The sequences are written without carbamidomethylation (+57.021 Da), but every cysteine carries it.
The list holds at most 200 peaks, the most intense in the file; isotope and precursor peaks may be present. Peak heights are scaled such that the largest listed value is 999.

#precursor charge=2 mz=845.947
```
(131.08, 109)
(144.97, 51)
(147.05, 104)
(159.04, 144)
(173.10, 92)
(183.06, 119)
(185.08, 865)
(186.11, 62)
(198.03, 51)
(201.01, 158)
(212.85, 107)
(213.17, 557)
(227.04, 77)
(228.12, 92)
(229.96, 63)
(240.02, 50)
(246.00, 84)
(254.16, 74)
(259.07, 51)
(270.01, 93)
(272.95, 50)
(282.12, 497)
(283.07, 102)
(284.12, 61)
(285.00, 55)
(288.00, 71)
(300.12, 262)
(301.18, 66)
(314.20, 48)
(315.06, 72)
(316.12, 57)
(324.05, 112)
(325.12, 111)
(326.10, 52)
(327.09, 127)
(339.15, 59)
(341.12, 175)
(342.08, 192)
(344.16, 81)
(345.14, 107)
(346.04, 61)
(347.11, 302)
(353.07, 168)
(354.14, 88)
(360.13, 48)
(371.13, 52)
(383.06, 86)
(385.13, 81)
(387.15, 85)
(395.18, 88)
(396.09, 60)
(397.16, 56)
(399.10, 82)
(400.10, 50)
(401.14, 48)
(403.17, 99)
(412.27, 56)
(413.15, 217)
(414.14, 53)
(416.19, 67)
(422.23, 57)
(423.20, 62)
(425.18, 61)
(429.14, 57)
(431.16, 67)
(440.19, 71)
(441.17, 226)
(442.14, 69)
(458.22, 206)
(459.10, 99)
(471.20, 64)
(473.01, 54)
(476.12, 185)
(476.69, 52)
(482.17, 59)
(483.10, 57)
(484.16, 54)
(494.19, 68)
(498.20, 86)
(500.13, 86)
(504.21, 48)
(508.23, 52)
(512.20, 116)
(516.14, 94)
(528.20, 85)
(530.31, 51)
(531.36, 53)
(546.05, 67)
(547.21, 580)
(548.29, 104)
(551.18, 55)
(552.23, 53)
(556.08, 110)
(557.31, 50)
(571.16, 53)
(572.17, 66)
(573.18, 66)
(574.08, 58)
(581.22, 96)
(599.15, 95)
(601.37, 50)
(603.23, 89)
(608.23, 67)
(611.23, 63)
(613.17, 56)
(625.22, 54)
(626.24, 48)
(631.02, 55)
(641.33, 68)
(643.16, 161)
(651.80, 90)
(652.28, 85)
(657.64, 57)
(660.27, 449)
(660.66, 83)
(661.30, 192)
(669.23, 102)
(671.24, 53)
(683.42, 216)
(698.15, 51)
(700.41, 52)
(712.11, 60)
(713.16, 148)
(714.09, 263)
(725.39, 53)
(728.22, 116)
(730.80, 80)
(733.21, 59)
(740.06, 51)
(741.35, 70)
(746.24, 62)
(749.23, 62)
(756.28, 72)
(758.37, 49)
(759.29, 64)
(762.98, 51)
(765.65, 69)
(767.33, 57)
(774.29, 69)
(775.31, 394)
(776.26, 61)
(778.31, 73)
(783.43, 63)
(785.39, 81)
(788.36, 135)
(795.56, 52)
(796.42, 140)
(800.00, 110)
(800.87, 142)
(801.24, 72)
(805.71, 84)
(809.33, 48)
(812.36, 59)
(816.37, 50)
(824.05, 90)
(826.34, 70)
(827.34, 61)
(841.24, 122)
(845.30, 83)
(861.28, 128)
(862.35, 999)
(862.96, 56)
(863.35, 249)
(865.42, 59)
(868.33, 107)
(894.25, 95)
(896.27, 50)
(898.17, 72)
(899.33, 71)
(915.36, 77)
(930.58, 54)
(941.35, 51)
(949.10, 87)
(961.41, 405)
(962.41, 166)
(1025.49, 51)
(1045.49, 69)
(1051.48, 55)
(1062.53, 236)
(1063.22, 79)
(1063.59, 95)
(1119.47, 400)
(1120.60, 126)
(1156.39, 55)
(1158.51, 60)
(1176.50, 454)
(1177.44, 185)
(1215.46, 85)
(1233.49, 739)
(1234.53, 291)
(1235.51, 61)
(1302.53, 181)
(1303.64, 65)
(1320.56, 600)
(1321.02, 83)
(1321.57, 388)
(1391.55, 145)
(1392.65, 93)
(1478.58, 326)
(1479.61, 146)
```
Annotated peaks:
147.05  y1 +K
347.11  y3 +SI
476.12  y4 +E
547.21  y5 +A
660.27  y6 +I
775.31  y7 +D
862.35  y8 +S
961.41  y9 +V
1062.53  y10 +T
1119.47  y11 +G
1176.50  y12 +G
1233.49  y13 +G
1320.56  y14 +S
1391.55  y15 +A
1478.58  y16 +S
796.42  y17++ +L
213.17  b2 +VL
300.12  b3 +S
371.13  b4 +A
458.22  b5 +S
572.17  b7 +GG
1215.46  b14
1158.51  y12-H2O
1302.53  y14-H2O
282.12  b3-H2O
353.07  b4-H2O
440.19  b5-H2O
611.23  b8-H2O
185.08  a2
548.29  y5 iso1
776.26  y7 iso1
962.41  y9 iso1
1120.60  y11 iso1
1177.44  y12 iso1
1234.53  y13 iso1
1303.64  y14-H2O iso1
1392.65  y15 iso1
1479.61  y16 iso1
Putative peptide: VLSASGGGTVSDIAESIK (prob. 99%)
Modifications: none
Calculated monoisotopic mass: 1689.8785 Da
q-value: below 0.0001
Species: Trichodesmium erythraeum
Order not fixed by the main ion series: S16-I17

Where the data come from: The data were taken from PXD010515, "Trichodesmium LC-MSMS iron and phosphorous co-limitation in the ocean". The sample is from Trichodesmium erythraeum IMS101. The sample: strain: IMS101. Digestion protease: trypsin. MS used: Orbitrap Fusion. Fragment m/z values are accurate only to about 0.5.